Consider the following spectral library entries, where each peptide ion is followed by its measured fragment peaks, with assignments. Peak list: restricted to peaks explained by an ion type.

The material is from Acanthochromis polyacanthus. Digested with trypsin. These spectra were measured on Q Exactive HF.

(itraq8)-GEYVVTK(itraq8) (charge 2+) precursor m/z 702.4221
136.0757 = 188 Y immonium
305.2110 = 618 intact tag
362.2319 = 588 b1
451.3167 = 794 y1
463.2781 = 188 a2
491.2738 = 787 b2
552.3641 = 639 y2
626.3440 = 230 a3
651.4319 = 404 y3
654.3386 = 905 b3
725.4140 = 192 a4
750.4946 = 152 y4
753.4067 = 1000 b4
852.4769 = 666 b5
913.5650 = 210 y5
935.5111 = 115 b6-H2O
953.5088 = 151 b6
Conf.: firm

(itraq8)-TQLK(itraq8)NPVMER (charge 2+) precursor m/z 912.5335
112.0871 = 71 R-NH3 immonium
175.1189 = 1000 y1
406.2578 = 300 b1
435.2006 = 212 y3
516.3066 = 112 b2-H2O
534.3207 = 252 b2
631.3224 = 489 y5
647.3998 = 159 b3
728.3398 = 84 y6-NH3
745.3666 = 355 y6
903.5272 = 179 p-H2O 2+
904.0218 = 302 p-NH3 2+
1079.7063 = 107 b4
1177.6669 = 207 y7
1193.7372 = 173 b5
1290.7413 = 175 y8
1418.8080 = 268 y9
1649.9417 = 65 b9
Conf.: firm

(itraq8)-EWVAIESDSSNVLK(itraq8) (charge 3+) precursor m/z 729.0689
102.0555 = 102 E immonium
157.0606 = 62 internal-SS-H2O
157.1335 = 68 internal-AI-CO
159.0905 = 51 W immonium
175.0718 = 53 internal-SS
185.1287 = 76 internal-AI
202.0820 = 76 internal-SN
203.0665 = 110 internal-SD
243.1338 = 97 internal-IE
272.0867 = 73 internal-SDS-H2O
290.0976 = 53 internal-SDS
305.2099 = 175 intact tag
314.0987 = 89 internal-ESD-H2O
332.1067 = 47 internal-ESD
434.2527 = 387 b1
451.3159 = 966 y1
564.3999 = 1000 y2
592.3371 = 73 a2
620.3325 = 392 b2
663.4711 = 136 y3
691.4138 = 62 a3
719.4008 = 536 b3
777.5092 = 105 y4
790.4378 = 782 b4
864.5430 = 60 y5
903.5227 = 394 b5
951.5803 = 40 y6
1032.5673 = 192 b6
1234.6150 = 74 b8
Conf.: firm

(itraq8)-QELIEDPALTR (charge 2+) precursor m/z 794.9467
112.0871 = 39 R-NH3 immonium
158.0922 = 51 y1-NH3
175.1190 = 368 y1
305.2098 = 175 intact tag
433.2700 = 174 b1
540.3134 = 45 y5-NH3
557.3406 = 1000 y5
562.3103 = 115 b2
675.4027 = 108 b3
788.4713 = 51 b4
914.4883 = 45 y8
917.5201 = 38 b5
1027.5790 = 38 y9
1032.5472 = 176 b6
1156.6146 = 55 y10
Conf.: firm